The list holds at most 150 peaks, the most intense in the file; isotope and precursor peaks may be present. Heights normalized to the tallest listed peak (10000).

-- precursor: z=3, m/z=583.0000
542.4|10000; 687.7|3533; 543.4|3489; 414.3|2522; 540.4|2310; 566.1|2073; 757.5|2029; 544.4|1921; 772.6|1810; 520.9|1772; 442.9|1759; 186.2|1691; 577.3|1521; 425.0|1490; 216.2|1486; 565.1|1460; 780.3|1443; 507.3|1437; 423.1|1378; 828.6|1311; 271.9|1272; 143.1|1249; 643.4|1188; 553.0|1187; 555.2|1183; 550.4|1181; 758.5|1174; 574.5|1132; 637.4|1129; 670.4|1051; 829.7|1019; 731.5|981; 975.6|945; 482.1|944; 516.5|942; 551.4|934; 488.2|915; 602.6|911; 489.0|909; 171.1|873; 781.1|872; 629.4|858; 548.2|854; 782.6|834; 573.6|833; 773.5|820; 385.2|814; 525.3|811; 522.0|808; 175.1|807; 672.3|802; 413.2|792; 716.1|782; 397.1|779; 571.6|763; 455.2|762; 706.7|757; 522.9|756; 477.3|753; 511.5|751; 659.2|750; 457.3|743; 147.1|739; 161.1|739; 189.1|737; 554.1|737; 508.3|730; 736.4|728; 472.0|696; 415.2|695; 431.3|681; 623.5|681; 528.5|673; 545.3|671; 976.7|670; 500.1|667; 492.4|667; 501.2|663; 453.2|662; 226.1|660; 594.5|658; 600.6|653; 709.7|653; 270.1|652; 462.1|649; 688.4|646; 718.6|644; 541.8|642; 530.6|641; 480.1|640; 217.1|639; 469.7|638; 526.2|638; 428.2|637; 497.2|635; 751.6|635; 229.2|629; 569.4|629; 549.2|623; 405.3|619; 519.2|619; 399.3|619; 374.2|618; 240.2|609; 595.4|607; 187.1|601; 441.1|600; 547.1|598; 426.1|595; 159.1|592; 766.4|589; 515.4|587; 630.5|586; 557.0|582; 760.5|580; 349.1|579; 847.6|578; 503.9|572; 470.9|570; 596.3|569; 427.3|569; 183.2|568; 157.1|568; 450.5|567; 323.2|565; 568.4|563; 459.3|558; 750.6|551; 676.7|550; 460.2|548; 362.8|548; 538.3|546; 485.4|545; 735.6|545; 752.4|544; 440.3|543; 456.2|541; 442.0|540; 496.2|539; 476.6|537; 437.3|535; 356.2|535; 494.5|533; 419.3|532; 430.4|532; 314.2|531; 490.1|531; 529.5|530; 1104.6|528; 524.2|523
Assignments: 147.1 y1, 542.4 y5, 271.9 y5++, 670.4 y6, 757.5 y7, 828.6 y8, 975.6 y9, 488.2 y9++, 1104.6 y10, 553.0 y10++, 602.6 y11++, 780.3 y15++, 189.1 b2, 431.3 b5, 216.2 b5++, 772.6 b8, 525.3 y5-NH3, 171.1 b2-H2O, 687.7 y13++ or b14++, 577.3 prec-H2O+++, 543.4 y5 13C, 758.5 y7 13C, 773.5 b8 13C, 976.7 y9 13C
First choice: STGKGIVEFASKPAARK, 99%
Modifications: none
Molecular formula: C77H131N23O23
Monoisotopic mass: 1745.9788 Da
Error: -0.4 ppm
Share of listed intensity explained: 29%
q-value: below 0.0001
Precursor neutral mass: 1745.978 Da

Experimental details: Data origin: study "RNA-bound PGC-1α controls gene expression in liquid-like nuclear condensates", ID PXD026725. Sample origin: Mus musculus. The proteins underwent trypsin digestion. Expect fragment mass errors of up to 0.5 m/z.